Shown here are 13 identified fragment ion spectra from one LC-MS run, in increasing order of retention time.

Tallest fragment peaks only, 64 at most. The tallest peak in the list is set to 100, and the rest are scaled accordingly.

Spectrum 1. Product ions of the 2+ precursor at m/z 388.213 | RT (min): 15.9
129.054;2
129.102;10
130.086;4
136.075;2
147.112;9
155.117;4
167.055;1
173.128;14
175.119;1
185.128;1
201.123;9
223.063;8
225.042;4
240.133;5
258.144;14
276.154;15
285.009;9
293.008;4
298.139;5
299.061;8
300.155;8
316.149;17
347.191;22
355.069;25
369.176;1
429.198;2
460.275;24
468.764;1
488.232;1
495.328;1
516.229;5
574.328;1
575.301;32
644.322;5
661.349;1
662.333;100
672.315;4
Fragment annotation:
129.10: y1-H2O
130.09: y1-NH3
147.11: y1
173.13: a2
185.13: int(LA)
201.12: b2
258.14: y2-H2O
276.15: y2
298.14: b3-H2O
300.16: int(DLA)
316.15: b3
347.19: y3
429.20: int(DLAE)
460.28: y4
575.30: y5
644.32: y6-H2O
662.33: y6
Peptide: LSDLAEK (99%)
Bonds covered: 6 of 6
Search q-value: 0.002

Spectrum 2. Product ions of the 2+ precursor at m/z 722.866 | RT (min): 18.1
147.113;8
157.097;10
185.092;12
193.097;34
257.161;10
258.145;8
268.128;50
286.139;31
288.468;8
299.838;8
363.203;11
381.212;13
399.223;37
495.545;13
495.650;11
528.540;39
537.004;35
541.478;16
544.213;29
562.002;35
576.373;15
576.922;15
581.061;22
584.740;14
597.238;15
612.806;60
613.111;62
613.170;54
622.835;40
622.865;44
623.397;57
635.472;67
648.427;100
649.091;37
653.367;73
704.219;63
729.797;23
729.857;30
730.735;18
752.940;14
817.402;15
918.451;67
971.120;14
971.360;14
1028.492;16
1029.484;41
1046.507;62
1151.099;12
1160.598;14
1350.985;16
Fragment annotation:
147.11: y1
157.10: a2
185.09: b2
257.16: y2-H2O
258.15: a3
268.13: b3-H2O
286.14: b3
381.21: b4-H2O
399.22: b4
817.40: y7
918.45: y8
1028.49: y9-H2O
1029.48: y9-NH3
1046.51: y9
Peptide: SPTIQTEDNAIQK (99%)
Bonds covered: 6 of 12
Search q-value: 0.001

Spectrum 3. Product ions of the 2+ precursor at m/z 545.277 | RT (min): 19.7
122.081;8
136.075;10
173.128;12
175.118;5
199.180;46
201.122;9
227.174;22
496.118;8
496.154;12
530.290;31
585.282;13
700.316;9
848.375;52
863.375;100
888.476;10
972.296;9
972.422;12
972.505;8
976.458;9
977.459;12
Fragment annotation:
136.08: Imm-Y
199.18: a2
227.17: b2
585.28: y5
700.32: y6
863.38: y7
976.46: y8
Peptide: IIYDSYSTK (99%)
Bonds covered: 4 of 8
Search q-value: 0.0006

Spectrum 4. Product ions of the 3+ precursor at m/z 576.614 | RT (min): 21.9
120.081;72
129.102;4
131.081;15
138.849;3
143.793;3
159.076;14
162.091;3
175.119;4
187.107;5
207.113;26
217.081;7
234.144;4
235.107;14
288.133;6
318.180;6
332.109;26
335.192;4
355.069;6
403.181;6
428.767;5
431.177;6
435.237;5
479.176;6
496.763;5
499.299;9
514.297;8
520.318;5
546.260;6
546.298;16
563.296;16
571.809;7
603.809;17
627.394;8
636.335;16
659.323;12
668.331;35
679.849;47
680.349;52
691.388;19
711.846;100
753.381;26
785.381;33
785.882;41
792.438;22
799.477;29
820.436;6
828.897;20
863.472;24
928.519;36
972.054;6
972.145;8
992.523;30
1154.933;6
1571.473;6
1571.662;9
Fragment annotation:
120.08: Imm-F
131.08: a2
159.08: b2
175.12: y1
207.11: int(SF-CO)
217.08: int(SE)
235.11: int(SF)
288.13: b3-H2O
332.11: int(SED)
431.18: int(SEDV)
435.24: y3
479.18: int(FSED)
496.76: y8++
499.30: y4-CH4SO
514.30: y9-CH4SO++
546.30: y9++
563.30: y4
571.81: y10-CH4SO++
603.81: y10++
627.39: y5-CH4SO
636.34: y11-CH4SO++
659.32: y11-H2O++
668.33: y11++
679.85: y12-CH4SO++
680.35: y12-CH4SO++ 13C
691.39: y5
711.85: y12++
753.38: y13-CH4SO++
785.38: y13++
785.88: y13++ 13C
792.44: y6
799.48: y7-CH4SO
828.90: y14++
863.47: y7
928.52: y8-CH4SO
992.52: y8
Peptide: ASFSEDVEATKQLM(+15.99)R (99%)
Bonds covered: 13 of 14
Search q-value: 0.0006

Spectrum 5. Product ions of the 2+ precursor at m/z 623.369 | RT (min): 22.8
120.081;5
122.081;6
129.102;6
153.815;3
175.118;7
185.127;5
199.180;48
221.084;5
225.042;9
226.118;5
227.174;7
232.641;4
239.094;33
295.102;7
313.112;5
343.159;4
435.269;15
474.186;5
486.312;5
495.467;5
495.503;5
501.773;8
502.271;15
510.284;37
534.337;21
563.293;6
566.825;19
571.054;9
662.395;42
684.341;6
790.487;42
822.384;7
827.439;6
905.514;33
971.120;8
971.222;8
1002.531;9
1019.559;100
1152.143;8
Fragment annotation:
120.08: Imm-F
175.12: y1
199.18: a2
227.17: b2
343.16: int(IND)
435.27: y3
501.77: y8-NH3++
510.28: y8++
534.34: y4
566.83: y9++
662.40: y5
790.49: y6
905.51: y7
1002.53: y8-NH3
1019.56: y8
Peptide: LINDKQVFIR (99%)
Bonds covered: 8 of 9
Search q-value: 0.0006

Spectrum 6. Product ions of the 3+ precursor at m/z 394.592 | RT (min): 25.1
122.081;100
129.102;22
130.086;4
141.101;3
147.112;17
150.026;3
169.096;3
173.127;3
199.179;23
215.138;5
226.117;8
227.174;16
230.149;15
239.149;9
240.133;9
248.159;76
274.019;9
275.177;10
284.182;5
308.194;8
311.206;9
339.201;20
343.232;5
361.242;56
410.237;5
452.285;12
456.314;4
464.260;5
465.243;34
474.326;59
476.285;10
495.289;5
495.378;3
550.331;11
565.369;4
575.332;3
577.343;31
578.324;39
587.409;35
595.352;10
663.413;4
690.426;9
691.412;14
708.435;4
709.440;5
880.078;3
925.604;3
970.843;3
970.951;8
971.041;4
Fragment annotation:
129.10: y1-H2O
130.09: y1-NH3
147.11: y1
169.10: b3-NH3++
199.18: int(LL-CO)
215.14: int(IT)
226.12: int(PAG)
227.17: int(LL)
230.15: y2-H2O
239.15: b2-H2O
240.13: b2-NH3
248.16: y2
339.20: int(PAGL)
343.23: y3-H2O
361.24: y3
452.29: int(PAGLL)
456.31: y4-H2O
464.26: b5-H2O
465.24: b5-NH3
474.33: y4
565.37: int(PAGLLI)
577.34: b6-H2O
578.32: b6-NH3
587.41: y5
595.35: b6
690.43: b7-H2O
691.41: b7-NH3
708.44: b7
925.60: y9
Peptide: QKPAGLLIITK (99%)
Bonds covered: 6 of 10
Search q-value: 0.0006

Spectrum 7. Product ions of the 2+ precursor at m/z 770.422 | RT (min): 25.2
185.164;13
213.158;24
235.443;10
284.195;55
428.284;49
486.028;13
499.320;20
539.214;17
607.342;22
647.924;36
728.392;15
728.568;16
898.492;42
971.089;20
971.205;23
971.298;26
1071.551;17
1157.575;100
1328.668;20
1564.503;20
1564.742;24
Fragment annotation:
185.16: a2
213.16: b2
284.20: b3
428.28: y4
499.32: y5
728.39: y7
898.49: y9
1157.58: y12
Peptide: IVAVSGDGLNDAPALK (90%)
Bonds covered: 7 of 15
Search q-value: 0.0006

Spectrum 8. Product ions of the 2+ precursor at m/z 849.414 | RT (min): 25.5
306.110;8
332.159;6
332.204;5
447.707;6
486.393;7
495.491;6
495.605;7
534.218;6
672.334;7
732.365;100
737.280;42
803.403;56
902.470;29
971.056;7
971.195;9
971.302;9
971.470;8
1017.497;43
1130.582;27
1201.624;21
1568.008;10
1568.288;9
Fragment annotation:
306.11: int(SM(+15.99)A)
332.16: b3-H2O
732.37: y6
803.40: y7
902.47: y8
1017.50: y9
1130.58: y10
1201.62: y11
Peptide: VYSM(+15.99)ALDVAPPEYAR (90%)
Bonds covered: 6 of 14
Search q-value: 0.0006

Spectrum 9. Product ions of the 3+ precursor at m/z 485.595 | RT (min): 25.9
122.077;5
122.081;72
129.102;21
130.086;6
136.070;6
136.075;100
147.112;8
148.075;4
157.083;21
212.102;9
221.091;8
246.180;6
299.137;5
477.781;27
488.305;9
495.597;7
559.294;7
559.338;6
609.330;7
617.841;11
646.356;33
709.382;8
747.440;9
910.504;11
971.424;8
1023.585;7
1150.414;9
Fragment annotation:
129.10: y1-H2O
130.09: y1-NH3
136.08: Imm-Y
147.11: y1
212.10: int(PN)
221.09: b2
246.18: y2
488.31: y4
609.33: y10-NH3++
617.84: y10++
646.36: y11++
747.44: y6
910.50: y7
1023.59: y8
Peptide: YGPNLYMKEIVK (99%)
Bonds covered: 8 of 11
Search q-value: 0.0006

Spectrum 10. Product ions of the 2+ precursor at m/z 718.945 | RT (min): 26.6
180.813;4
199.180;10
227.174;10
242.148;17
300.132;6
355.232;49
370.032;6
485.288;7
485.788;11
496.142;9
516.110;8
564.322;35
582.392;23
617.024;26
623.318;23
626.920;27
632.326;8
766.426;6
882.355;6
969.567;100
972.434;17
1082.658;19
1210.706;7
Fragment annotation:
199.18: a2
227.17: b2
242.15: int(LQ)
355.23: b3
485.29: y8++
969.57: y8
1082.66: y9
1210.71: y10
Peptide: ILQLPIDQQIKK (90%)
Bonds covered: 3 of 11
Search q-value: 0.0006

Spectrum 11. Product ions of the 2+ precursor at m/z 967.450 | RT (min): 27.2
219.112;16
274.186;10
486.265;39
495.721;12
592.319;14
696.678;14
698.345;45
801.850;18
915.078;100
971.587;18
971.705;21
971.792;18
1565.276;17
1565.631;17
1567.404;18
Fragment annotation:
219.11: b2
274.19: y2
486.27: y4
698.35: y6
801.85: y14++
Peptide: AFLPSQDSFQDPDPDVR (90%)
Bonds covered: 5 of 16
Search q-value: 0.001

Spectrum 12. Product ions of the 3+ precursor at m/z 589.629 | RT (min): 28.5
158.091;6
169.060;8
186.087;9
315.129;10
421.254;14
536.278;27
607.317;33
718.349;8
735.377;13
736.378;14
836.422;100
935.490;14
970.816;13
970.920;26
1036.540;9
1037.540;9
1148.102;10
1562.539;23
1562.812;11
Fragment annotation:
158.09: a2
169.06: b2-NH3
186.09: b2
315.13: b3
421.25: y3
536.28: y4
607.32: y5
718.35: y6-NH3
735.38: y6
836.42: y7
935.49: y8
1036.54: y9
1037.54: y9 13C
Peptide: NAEPTAFTVTQADFVR (99%)
Bonds covered: 9 of 15
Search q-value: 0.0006

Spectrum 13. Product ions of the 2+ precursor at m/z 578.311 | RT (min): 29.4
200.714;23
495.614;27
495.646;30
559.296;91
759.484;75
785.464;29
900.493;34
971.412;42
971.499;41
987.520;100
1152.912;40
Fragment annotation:
559.30: y4
785.46: y6
900.49: y7
987.52: y8
Peptide: APSDILPWTR (90%)
Bonds covered: 4 of 9
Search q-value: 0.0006

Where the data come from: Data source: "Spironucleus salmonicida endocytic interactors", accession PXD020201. The biological material was derived from Spironucleus salmonicida. Sample details: extract: native anti-HA co-immunoprecipitation eluate. Proteolysis: trypsin. Data acquired on Orbitrap Fusion Lumos.